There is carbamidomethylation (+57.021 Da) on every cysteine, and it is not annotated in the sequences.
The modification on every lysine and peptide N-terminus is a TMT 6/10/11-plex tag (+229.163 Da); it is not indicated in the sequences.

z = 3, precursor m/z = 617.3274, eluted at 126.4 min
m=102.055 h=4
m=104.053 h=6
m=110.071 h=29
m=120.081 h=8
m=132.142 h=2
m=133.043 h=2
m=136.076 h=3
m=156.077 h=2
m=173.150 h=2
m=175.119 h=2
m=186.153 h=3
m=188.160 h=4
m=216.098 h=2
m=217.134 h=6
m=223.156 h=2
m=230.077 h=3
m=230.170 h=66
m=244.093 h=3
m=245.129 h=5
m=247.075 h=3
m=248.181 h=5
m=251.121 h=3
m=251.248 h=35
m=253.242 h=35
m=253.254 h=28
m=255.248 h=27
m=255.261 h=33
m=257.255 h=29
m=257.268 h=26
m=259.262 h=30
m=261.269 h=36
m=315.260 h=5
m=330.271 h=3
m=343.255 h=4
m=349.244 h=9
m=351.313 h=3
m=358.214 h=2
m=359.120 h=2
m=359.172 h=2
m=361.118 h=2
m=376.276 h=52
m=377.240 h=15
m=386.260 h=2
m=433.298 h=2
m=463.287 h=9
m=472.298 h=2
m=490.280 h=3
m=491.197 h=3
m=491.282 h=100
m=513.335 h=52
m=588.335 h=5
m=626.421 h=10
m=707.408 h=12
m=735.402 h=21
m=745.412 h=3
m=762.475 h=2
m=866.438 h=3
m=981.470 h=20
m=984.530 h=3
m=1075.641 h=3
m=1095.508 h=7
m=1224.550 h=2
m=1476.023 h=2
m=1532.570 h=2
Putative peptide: FNPFMDNELHK
Reliability: 99%
Modifications: only the fixed ones
Precursor error: +0.3 ppm
Source protein: Endoplasmic reticulum lectin 1 (MGAL_10B013964, A0A8B6CU69)
Residues: 26-36
Specificity: one end was not made by the enzyme
Peak identities:
b2	491.282
intact tag	230.170
y2	513.335
y1	376.276
Imm-H	110.071
b4	735.402
b6	981.470
b1	377.240
a4	707.408
y3	626.421
a1	349.244
a2	463.287
Imm-F	120.081
b7	1095.508
Imm-M	104.053
int(PF-CO)	217.134
int(PF)	245.129
b3	588.335
Imm-E	102.055
int(DN)	230.077
y6	984.530
b5	866.438
int(NE)	244.093
int(MD)	247.075
int(PFMD)	491.197
int(NE-CO)	216.098
int(DNE)	359.120
int(NPF)	359.172
int(MDN)	361.118
b8	1224.550

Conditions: Taxonomy: Mytilus galloprovincialis. Conditions of this sample: material: oocytes; multiplexed conditions: seawater control, DMSO 1.5 M, ethylene glycol 1.5 M, each cryoprotectant with flash freezing or monitored slow freezing; fraction: 6. Cleavage enzyme: trypsin. MS used: LTQ Orbitrap Elite.